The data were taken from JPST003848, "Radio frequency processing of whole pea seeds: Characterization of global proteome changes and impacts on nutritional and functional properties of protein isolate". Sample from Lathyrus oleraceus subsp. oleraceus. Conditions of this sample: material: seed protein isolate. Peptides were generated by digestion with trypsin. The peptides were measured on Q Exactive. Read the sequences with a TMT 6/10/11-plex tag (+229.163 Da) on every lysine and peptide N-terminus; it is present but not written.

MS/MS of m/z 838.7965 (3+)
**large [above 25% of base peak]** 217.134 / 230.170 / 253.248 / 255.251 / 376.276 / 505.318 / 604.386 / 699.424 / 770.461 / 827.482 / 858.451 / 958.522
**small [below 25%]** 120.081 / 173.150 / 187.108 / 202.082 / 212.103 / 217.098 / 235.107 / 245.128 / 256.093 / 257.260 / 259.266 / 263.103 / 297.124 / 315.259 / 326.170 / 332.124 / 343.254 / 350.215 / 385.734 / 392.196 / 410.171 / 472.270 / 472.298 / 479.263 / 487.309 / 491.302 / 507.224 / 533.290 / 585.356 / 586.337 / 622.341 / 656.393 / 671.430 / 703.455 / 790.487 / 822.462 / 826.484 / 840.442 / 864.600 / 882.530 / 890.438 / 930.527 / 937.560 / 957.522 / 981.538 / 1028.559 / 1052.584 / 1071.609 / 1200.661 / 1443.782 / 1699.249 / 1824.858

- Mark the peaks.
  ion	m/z
y1	376.276
y2	505.318
y3	604.386
y4	703.455
y5	790.487
y6	937.560
y7	1052.584
y10	1443.782
b1	343.254
b2	472.298
b3	586.337
b4	699.424
b5	770.461
b6	827.482
b7	958.522
b8	1071.609
y2-H2O	487.309
a1	315.259
a4	671.430
a7	930.527
int. SV	187.108
int. FS-H2O	217.098
int. PF-CO	217.134
int. FS	235.107
int. PF	245.128
int. FD	263.103
int. PFF	392.196
int. FFD	410.171
int. PFFD	507.224
imm(F)	120.081
tag ion	230.170

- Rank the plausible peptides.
  IENLAGMIPFFDFSVVEK
Probability: 0.99

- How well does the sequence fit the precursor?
  Calculation gives m/z 838.7955, hence an error of +1.2 ppm.

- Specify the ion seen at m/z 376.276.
  That's y1 at m/z 376.276, in other words the last residue (K), charge 1+.

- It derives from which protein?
  Eukaryotic translation initiation factor 3 subunit A (KIW84_031807, A0A9D4XU20, Pisum sativum), residues 467 to 484.

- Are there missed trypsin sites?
  No.